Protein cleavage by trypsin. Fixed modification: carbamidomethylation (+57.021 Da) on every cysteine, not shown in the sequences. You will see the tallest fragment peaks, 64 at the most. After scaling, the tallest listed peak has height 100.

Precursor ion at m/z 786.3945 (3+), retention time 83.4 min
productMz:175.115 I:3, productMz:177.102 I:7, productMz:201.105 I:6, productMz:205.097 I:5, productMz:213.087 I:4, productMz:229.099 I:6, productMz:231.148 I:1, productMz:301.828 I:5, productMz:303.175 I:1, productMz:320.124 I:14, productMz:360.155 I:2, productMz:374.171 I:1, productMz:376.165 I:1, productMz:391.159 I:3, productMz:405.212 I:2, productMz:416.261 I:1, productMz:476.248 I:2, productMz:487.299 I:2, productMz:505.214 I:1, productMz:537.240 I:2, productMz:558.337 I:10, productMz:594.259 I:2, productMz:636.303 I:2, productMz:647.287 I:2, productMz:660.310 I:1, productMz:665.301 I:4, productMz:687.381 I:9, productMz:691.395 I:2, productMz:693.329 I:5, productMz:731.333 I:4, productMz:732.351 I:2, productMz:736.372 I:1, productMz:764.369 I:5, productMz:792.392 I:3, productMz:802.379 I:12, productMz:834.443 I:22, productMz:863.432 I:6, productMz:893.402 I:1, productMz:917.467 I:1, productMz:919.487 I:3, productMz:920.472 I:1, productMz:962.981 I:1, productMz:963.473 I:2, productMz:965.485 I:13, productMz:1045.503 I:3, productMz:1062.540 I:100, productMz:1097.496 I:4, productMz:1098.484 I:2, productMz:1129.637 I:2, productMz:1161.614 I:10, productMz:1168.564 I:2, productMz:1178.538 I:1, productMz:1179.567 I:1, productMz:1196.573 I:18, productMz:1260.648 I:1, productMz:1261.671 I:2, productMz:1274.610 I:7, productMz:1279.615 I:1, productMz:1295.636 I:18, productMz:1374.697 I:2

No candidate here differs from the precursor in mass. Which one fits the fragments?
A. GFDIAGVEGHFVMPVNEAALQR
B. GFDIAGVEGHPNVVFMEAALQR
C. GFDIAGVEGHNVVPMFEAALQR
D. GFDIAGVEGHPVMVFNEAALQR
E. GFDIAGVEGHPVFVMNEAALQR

Final answer: C, GFDIAGVEGHNVVPMFEAALQR.

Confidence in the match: almost certain
Peak assignments: a2 (177.10), int(PM-CO) (201.11), b2 (205.10), int(PM) (229.10), y2 (303.18), b3 (320.12), y3 (416.26), y4 (487.30), int(PMFE) (505.21), y5 (558.34), int(PMFEAA) (647.29), y6 (687.38), y7 (834.44), y18++ (962.98), y8 (965.49), y9-NH3 (1045.50), y9 (1062.54), b11 (1097.50), y10 (1161.61), b12-H2O (1178.54), b12 (1196.57), b13 (1295.64), y12 (1374.70)